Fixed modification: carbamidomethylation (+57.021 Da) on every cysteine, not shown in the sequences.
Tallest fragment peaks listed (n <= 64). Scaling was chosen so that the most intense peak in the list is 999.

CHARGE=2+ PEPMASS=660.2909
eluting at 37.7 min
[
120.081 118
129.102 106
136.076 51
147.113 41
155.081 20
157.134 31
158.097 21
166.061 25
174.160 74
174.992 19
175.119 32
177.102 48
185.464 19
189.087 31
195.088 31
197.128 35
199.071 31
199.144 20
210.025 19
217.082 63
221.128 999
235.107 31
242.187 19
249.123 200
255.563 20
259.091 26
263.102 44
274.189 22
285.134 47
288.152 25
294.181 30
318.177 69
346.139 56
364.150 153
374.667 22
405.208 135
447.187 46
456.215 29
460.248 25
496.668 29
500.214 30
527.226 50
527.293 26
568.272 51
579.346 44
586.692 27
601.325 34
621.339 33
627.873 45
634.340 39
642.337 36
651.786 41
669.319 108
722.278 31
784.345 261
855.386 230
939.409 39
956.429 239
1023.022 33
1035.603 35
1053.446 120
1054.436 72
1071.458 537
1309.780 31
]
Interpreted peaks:
y1 +K	147.113
y3 +NG	318.177
y4 +S	405.208
y5 +Y	568.272
y6 +T	669.319
y7 +D	784.345
y8 +A	855.386
y9 +T	956.429
y10 +D	1071.458
b2 +TF	249.123
b3 +D	364.150
y1-H2O	129.102
y9-NH3	939.409
y10-H2O	1053.446
y10-NH3	1054.436
y10-H2O++	527.226
b3-H2O	346.139
b4-H2O	447.187
a2	221.128
internal-DT-CO	189.087
internal-DT-H2O	199.071
internal-DT	217.082
internal-FD-CO	235.107
internal-FD	263.102
imm(F)	120.081
imm(Y)	136.076
Sequences that fit: {"TFDTADTYSNGK": 0.99}
Formula: C56H82N14O23; Precursor mass error: -0.4 ppm; Protein match: Csh1p (CSH1, Q59QH2); Organism: Candida albicans; Precursor neutral mass: 1318.567 Da

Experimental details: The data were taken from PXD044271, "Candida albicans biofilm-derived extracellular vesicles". The material is from Candida albicans. Recorded for this sample: strain: SC5314; material: biofilm-derived extracellular vesicles; medium: RPMI 1640 with HEPES; time: 48 h biofilm growth. Digestion enzyme: trypsin. Note that the instrument was Q Exactive HF.